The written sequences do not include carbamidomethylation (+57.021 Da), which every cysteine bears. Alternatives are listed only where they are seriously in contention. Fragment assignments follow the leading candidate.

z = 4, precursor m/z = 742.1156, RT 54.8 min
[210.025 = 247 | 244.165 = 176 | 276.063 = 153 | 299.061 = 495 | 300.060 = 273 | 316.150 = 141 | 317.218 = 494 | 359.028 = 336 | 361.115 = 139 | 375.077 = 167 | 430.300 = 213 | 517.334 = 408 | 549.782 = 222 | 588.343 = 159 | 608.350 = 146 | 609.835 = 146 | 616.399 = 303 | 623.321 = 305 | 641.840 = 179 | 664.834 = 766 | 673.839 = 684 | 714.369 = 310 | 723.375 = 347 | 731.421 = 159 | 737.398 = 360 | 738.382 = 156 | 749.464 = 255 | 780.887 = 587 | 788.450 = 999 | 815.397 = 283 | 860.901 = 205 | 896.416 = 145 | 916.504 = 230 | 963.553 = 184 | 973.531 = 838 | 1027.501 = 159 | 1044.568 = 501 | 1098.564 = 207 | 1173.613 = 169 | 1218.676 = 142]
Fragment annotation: y3 = 317.218; y4 = 430.300; y5 = 517.334; y6 = 616.399; y7 = 731.421; y8 = 788.450; y9 = 916.504; y10 = 973.531; y11 = 1044.568; y12 = 1173.613; b6 = 608.350; b7 = 737.398; b10 = 1098.564; b10^2 = 549.782; b11^2 = 623.321; b12^2 = 673.839; b13^2 = 723.375; b14^2 = 780.887; b15^2 = 860.901; b16^2 = 896.416; b12-18^2 = 664.834; b13-18^2 = 714.369; a3 = 244.165; int(DC) = 276.063; int(TVD) = 316.150; int(CAE) = 361.115
Match: TGLKAHEPTYFTVDCAEAGQGDVSIGIK via the M+1 peak (90%)
Modified residues: only the fixed ones | Chemical formula: C129H202N34O44S | Calculated mass: 2963.4335 Da | Bond coverage: 18 of 27 | Neutral mass: 2964.433 Da (M+1 peak)

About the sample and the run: Source organism: Homo sapiens. The sample: clinical group: rheumatoid arthritis; material: CD4+ T cells; method: LC-MS/MS Q Exactive. The enzyme used for digestion was trypsin. Frag. method: HCD.